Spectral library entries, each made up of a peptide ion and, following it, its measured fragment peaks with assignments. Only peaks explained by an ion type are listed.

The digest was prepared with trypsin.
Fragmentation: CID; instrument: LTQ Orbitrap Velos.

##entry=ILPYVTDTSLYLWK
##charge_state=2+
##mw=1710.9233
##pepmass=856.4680
mass       rel_int    Annotation
================================
446.276    334        y3
586.361    363        b5
609.341    631        y4
734.377    462        y12-H2O(2+)
743.384    9999       y12(2+)
1025.531   308        y8
1103.603   254        b10
1126.577   806        y9
1225.639   220        y10
1266.663   256        b11
1485.763   583        y12
1565.834   207        b13
Match confidence: firm

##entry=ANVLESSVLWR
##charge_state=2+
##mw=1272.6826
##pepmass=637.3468
mass       rel_int    Annotation
================================
361.197    9999       y2
474.281    7806       y3
510.256    5166       b5-NH3
747.417    7429       y6
876.454    7493       y7
913.493    5252       b9
989.542    6198       y8
Match confidence: firm

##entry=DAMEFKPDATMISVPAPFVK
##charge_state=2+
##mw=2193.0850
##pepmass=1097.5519
mass       rel_int    Annotation
================================
490.302    1701       y4
594.223    1492       b5
658.392    4934       y6
800.942    974        y15(2+)
844.494    1514       y8
874.477    1149       y16(2+)
934.390    915        b8
957.580    512        y9
1004.527   680        y18(2+)
1040.037   2095       y19(2+)
1189.673   506        y11
1260.701   1323       y12
1350.603   839        b12
1472.781   9999       y14
1518.702   742        b14-H2O
1519.682   722        b14-NH3
1704.803   622        b16
Match confidence: firm